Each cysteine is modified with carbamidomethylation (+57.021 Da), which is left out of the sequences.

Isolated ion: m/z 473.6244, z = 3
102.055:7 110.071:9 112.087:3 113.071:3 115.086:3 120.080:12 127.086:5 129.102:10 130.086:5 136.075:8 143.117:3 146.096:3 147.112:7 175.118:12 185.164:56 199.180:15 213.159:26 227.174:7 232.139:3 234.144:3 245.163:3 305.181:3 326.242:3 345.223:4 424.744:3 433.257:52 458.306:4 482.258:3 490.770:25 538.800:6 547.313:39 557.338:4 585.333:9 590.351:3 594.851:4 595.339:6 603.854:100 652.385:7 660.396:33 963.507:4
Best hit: VLLLDGRGHLLGR
Conf.: high
Monoisotopic mass: 1417.8518 Da
Error: -0.3 ppm
Share of listed intensity explained: 83%
Cleavages seen: 10 of 12
From protein: Large ribosomal subunit protein uL13 (RPL13A, A0A671TW57)
Order taken from the database: G6-R7, G8-H9
Ion assignments:
102.055 7 none
110.071 9 Imm-H
112.087 3 Imm-R-NH3
113.071 3 none
115.086 3 none
120.080 12 none
127.086 5 none
129.102 10 none
130.086 5 none
136.075 8 none
143.117 3 none
146.096 3 none
147.112 7 none
175.118 12 y(1)
185.164 56 a(2)
199.180 15 int(LL-CO)
213.159 26 b(2)
227.174 7 int(LL)
232.139 3 y(2)
234.144 3 none
245.163 3 none
305.181 3 none
326.242 3 b(3)
345.223 4 y(3)
424.744 3 y(8)-NH3²⁺
433.257 52 y(8)²⁺
458.306 4 y(4)
482.258 3 y(9)-NH3²⁺
490.770 25 y(9)²⁺
538.800 6 y(10)-NH3²⁺
547.313 39 y(10)²⁺
557.338 4 none
585.333 9 none
590.351 3 none
594.851 4 y(11)-H2O²⁺
595.339 6 y(11)-NH3²⁺
603.854 100 y(11)²⁺
652.385 7 y(6)
660.396 33 y(12)²⁺
963.507 4 y(9)-NH3

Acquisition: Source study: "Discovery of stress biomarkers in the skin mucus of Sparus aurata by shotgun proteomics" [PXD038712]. Sample origin: Sparus aurata. Conditions of this sample: material: skin mucus; treatment: hypoxia. Proteolysis was carried out with trypsin. MS/MS acquired on Q Exactive.